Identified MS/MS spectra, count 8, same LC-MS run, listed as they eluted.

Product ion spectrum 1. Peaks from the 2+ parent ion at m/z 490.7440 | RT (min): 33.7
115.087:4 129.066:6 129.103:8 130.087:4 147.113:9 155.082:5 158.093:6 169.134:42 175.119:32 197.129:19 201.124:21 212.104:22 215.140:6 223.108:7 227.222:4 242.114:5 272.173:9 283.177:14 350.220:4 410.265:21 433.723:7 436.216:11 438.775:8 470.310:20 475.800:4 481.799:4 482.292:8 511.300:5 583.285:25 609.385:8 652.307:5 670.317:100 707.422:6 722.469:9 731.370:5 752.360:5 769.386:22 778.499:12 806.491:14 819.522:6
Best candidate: GGPVSFSSSR
Conf.: 0.99
Error: +1.2 ppm | Matched intensity: 57% | Source protein: Myosin-10 isoform X1 (myh10, A0A8M3BA62)
What each peak is: y(6) (670.32), internal-PV-28 (169.13), y(1) (175.12), y(5) (583.29), y(7) (769.39), b(3) (212.10), internal-PV (197.13), y(4) (436.22), y(8)(2+) (433.72), y(1)-17 (158.09), y(6)-18 (652.31), y(7)-17 (752.36), internal-GP (155.08)

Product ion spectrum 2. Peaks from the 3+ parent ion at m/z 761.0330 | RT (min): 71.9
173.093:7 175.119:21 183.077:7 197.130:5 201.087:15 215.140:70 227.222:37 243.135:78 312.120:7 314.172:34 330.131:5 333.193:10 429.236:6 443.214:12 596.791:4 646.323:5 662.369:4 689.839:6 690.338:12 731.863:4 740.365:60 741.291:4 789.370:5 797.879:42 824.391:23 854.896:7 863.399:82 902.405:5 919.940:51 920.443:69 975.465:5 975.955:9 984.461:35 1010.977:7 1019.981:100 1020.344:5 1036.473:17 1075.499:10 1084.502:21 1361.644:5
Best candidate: LEAELMDTSVRPDNSTAFER
Conf.: 0.99
Error: +3.5 ppm | Matched intensity: 89% | Source protein: Protein RRP5 homolog (pdcd11, A0A8M1NCQ8)
What each peak is: y(18)(2+) (1019.98), y(15)(2+) (863.40), b(2) (243.14), a(2) (215.14), y(16)(2+) iso1 (920.44), y(13)(2+) (740.37), y(16)(2+) (919.94), y(14)(2+) (797.88), y(17)(2+) (984.46), b(3) (314.17), y(7) (824.39), y(1) (175.12), y(19)(2+) (1084.50), y(9) (1036.47), internal-EA (201.09), b(4) (443.21), y(19)-18(2+) (1075.50), y(17)-17(2+) (975.96), internal-EA-18 (183.08), internal-TA (173.09), y(18)-18(2+) (1010.98), internal-EAE-18 (312.12), y(12)(2+) (689.84), internal-EAE (330.13), y(11)(2+) (646.32), y(12)-17 (1361.64), y(17)-18(2+) (975.47), y(14)-17(2+) (789.37), y(10)(2+) (596.79)

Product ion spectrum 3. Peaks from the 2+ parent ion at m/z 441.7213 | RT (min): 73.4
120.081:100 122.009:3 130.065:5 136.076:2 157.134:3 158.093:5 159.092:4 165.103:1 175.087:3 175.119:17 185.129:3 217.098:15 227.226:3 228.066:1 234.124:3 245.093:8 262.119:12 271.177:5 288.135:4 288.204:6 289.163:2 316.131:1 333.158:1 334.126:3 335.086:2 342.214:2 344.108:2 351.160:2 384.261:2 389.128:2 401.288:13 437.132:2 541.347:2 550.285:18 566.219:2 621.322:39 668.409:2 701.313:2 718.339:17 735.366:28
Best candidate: FNAC[+45.9877]LLR
Conf.: 0.90
Source protein: NADH dehydrogenase [ubiquinone] 1 beta subcomplex subunit 9 (ndufb9, Q567Y4)
What each peak is: Imm-F (120.08), y(5) (621.32), y(6) (735.37), y(4) (550.29), y(6)-17 (718.34), y(1) (175.12), y(3) (401.29), b(2) (262.12), b(2)-17 (245.09), y(2) (288.20), y(2)-17 (271.18), y(1)-17 (158.09), a(2) (234.12), internal-AC[+45.9877]L (334.13), y(3)-17 (384.26), internal-NAC[+45.9877] (335.09), b(3)-17 (316.13), b(3) (333.16)

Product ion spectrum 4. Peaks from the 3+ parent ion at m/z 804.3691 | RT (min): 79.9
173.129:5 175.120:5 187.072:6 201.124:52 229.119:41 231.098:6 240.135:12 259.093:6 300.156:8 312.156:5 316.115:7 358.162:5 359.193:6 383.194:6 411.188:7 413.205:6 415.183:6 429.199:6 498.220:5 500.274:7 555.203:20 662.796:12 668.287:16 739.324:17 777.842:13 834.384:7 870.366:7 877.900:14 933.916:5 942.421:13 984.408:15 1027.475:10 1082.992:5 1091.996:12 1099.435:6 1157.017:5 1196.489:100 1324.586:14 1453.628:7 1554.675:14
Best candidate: VEEGLESITEKPDNMAISC[+45.9877]GSR
Conf.: 0.90
Source protein: Dolichyl-phosphate beta-glucosyltransferase (alg5, A0A8M1NAE9)
What each peak is: y(11) (1196.49), a(2) (201.12), b(2) (229.12), y(5) (555.20), y(7) (739.32), y(6) (668.29), y(9) (984.41), y(14) (1554.68), y(12) (1324.59), y(16)(2+) (877.90), y(17)(2+) (942.42), y(14)(2+) (777.84), y(12)(2+) (662.80), y(20)(2+) (1092.00), y(19)(2+) (1027.48), internal-EGL (300.16), y(13) (1453.63), y(15)(2+) (834.38), internal-EEG (316.12), y(8) (870.37), internal-EE (259.09), internal-TE (231.10), internal-EG (187.07), b(4) (415.18), internal-EEGL (429.20), y(10) (1099.44), internal-TEK (359.19), y(17)-17(2+) (933.92), b(3) (358.16), y(20)-18(2+) (1082.99), y(1) (175.12)

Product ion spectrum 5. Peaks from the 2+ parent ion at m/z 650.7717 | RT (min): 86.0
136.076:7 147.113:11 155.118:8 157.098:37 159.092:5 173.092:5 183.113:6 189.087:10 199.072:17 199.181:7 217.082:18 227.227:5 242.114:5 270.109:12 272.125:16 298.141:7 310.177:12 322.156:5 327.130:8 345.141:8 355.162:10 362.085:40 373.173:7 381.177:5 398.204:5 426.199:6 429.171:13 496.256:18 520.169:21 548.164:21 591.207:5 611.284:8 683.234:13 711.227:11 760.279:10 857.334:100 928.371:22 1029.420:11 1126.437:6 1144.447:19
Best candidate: GVDTAPC[+45.9877]DWYK
Conf.: 0.90
Source protein: Cytochrome c oxidase subunit (cox6b1, Q6DH63)
What each peak is: y(6) (857.33), internal-PC[+45.9877]D (362.09), b(2) (157.10), y(7) (928.37), internal-PC[+45.9877]DW (548.16), y(9) (1144.45), internal-DT (217.08), y(3) (496.26), internal-DT-18 (199.07), b(3) (272.13), y(6)(2+) (429.17), y(2) (310.18), internal-PC[+45.9877]DWY (711.23), y(1) (147.11), y(8) (1029.42), b(4)-18 (355.16), y(5) (760.28), internal-DT-28 (189.09), y(4) (611.28), b(4) (373.17), Imm-Y (136.08), b(5)-18 (426.20), y(9)-18 (1126.44), Imm-W (159.09), internal-TA (173.09)

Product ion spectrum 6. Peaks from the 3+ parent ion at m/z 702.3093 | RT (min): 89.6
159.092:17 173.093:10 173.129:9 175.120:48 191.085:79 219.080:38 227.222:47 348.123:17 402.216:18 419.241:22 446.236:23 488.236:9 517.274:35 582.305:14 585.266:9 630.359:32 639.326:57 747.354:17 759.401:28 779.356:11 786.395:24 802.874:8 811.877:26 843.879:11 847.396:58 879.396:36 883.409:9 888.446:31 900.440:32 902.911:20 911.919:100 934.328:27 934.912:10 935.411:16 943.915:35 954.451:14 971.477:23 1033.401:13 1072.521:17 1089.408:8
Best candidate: C[+45.9877]PDKDDVDVTANFGYPFR
Conf.: 0.90
Source protein: Synaptophysin-like 2a (sypl2a, F1Q7F9)
What each peak is: y(5) (639.33), y(1) (175.12), y(7) (900.44), b(8) (934.33), y(6) (786.40), y(8) (971.48), y(3) (419.24), y(3)-17 (402.22), y(9) (1072.52), y(4) (582.31), y(8)-17 (954.45), b(9) (1033.40), y(7)-17 (883.41)

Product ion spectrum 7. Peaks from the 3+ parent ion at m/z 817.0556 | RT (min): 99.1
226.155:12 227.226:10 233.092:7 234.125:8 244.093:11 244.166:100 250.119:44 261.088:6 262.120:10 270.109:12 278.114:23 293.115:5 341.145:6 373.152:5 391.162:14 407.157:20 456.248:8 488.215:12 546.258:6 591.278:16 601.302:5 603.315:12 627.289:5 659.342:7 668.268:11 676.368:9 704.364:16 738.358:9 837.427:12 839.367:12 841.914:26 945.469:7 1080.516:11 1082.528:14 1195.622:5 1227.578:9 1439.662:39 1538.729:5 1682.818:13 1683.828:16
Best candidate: NYENFVPGDAFIHVQDFPDPK
Conf.: 0.99
Error: +2.6 ppm | Matched intensity: 70% | Source protein: Fucosyltransferase (fut9b.5, A0A8M1NDU4)
What each peak is: y(2) (244.17), a(2) (250.12), y(15)(2+) (841.91), b(2) (278.11), b(3) (407.16), y(15) iso1 (1683.83), y(9) (1082.53), internal-ENF (391.16), y(15) (1682.82), y(5) (603.32), internal-PGD (270.11), y(2)-18 (226.16), internal-QDFP (488.22), b(5) (668.27), internal-EN (244.09), internal-NF (262.12), internal-NF-28 (234.13), y(4) (456.25), y(8) (945.47), b(2)-17 (261.09), internal-PGDA (341.15), internal-PGDAFI (601.30), y(10) (1195.62), internal-ENF-18 (373.15), internal-YE (293.12)

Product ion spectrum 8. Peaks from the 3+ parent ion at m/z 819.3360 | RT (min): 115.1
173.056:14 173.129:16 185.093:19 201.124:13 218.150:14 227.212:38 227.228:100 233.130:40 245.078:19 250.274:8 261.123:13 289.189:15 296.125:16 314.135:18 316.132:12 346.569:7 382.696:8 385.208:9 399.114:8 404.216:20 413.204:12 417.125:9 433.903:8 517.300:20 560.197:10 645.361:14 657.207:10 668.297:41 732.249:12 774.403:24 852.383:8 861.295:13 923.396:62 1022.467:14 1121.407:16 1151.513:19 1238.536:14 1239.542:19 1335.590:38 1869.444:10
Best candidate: GDEDEWEPYPSEVC[+45.9877]EQLDAAK
Conf.: 0.90
Source protein: Poly [ADP-ribose] polymerase 2 isoform X1 (parp2, A0AC58G8W9)
What each peak is: y(8) (923.40), y(12)(2+) (668.30), internal-PY-28 (233.13), y(12) (1335.59), y(7) (774.40), y(4) (404.22), y(5) (517.30), internal-DE (245.08), y(11) iso1 (1239.54), y(10) (1151.51), internal-PS (185.09), internal-PSE (314.14), internal-PSE-18 (296.13), b(9) (1121.41), y(3) (289.19), y(6) (645.36), y(11) (1238.54), b(2) (173.06), y(9) (1022.47), y(2) (218.15), b(7) (861.30), internal-PY (261.12), y(2)-17 (201.12), b(6) (732.25), internal-EW (316.13), internal-PSEV (413.20), internal-EDEW (560.20), b(4) (417.13), b(4)-18 (399.11)

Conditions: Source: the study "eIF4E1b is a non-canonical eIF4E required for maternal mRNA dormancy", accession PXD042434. The sample originates from Danio rerio. The study asks how the germline-specific cap-binding protein eIF4E1b stores and represses maternal mRNAs in zebrafish. Interaction partners were identified by anti-GFP immunoprecipitation with mass spectrometry from oocytes and embryos expressing GFP-tagged eIF4E1b or eIF4E1c, with wild-type lysates as bead controls. TMT proteomics of embryo stages and proteomics of mutant gonads were also performed. Protein cleavage by trypsin. The experiment used HCD for fragmentation.